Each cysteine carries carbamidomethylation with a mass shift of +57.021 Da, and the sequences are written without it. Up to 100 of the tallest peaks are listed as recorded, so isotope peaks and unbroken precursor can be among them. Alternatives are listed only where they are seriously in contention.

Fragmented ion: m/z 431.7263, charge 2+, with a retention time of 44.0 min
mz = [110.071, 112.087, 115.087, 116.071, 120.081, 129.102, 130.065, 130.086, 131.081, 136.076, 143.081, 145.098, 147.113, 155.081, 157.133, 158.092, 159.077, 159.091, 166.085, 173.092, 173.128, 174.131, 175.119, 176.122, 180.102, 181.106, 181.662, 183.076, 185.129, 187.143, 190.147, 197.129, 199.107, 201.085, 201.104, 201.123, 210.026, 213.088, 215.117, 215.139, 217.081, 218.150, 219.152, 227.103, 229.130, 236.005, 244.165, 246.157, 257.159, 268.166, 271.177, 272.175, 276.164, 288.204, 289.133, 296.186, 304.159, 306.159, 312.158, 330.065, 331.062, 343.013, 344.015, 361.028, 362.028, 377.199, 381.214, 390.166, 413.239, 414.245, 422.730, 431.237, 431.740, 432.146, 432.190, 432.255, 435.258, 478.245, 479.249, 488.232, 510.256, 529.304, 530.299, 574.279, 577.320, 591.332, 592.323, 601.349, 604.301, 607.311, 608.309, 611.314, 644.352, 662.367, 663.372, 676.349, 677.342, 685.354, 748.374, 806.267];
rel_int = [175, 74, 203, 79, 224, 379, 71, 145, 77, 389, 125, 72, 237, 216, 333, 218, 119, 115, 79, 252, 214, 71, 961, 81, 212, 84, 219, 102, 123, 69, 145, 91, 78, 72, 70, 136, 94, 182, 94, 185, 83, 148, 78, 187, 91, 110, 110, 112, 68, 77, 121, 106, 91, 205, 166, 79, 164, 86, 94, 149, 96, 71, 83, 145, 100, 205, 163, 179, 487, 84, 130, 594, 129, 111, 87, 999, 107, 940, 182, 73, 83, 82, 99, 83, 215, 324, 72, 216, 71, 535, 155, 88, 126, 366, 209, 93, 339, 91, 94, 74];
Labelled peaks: 175.119 y1 +R, 306.159 y2 +M, 377.199 y3 +A, 478.245 y4 +T, 591.332 y5 +L, 662.367 y6 +A, 201.085 b2 +EA, 158.092 y1-NH3, 289.133 y2-NH3, 644.352 y6-H2O, 183.076 b2-H2O, 173.092 a2, 422.730 precursor-H2O^2+, 112.087 imm. R-NH3, 176.122 y1 iso1, 479.249 y4 iso1, 663.372 y6 iso1
Top candidate: EAALTAMR
How sure: 0.99
Close rivals: nothing close
Modifications: none | Formula: C35H63N11O12S | Calculated mass: 861.4378 Da | Precursor error: +0.2 ppm | Share of listed intensity explained: 26% | Bonds covered: 6 of 7 | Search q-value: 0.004 | Neutral mass: 861.438 Da | Residues the ladder does not order: E1-A2

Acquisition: Sample source (organism): Mycobacterium tuberculosis H37Rv. Peptides were produced with trypsin as the protease. The data come from Orbitrap Eclipse.